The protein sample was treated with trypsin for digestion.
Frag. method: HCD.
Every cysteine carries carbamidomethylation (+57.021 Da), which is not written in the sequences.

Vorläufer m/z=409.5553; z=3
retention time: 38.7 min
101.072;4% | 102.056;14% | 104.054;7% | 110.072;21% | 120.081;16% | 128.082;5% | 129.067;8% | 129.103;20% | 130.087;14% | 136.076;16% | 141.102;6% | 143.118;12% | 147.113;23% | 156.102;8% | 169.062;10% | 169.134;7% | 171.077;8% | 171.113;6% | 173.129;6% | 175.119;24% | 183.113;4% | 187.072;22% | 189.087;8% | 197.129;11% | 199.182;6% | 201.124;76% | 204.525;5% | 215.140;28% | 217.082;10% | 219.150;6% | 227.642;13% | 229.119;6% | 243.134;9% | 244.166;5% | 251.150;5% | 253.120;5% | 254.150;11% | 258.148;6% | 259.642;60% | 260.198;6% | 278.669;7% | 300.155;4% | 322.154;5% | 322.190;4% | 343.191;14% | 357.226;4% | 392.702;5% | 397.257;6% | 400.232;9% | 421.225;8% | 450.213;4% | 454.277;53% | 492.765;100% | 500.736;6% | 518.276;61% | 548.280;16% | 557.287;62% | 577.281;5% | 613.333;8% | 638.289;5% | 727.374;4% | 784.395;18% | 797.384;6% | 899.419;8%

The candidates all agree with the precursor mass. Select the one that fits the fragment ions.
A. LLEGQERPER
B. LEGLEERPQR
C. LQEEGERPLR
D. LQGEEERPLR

Pick B, LEGLEERPQR.

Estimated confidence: 99%
Fragment assignments: 101.072 = Q immonium, 102.056 = E immonium, 175.119 = y1, 215.140 = a2, 243.134 = b2, 278.669 = y4^2, 300.155 = b3, 343.191 = y5^2, 400.232 = y3, 492.765 = y8^2, 548.280 = y9-H2O^2, 557.287 = y9^2, 797.384 = y6-NH3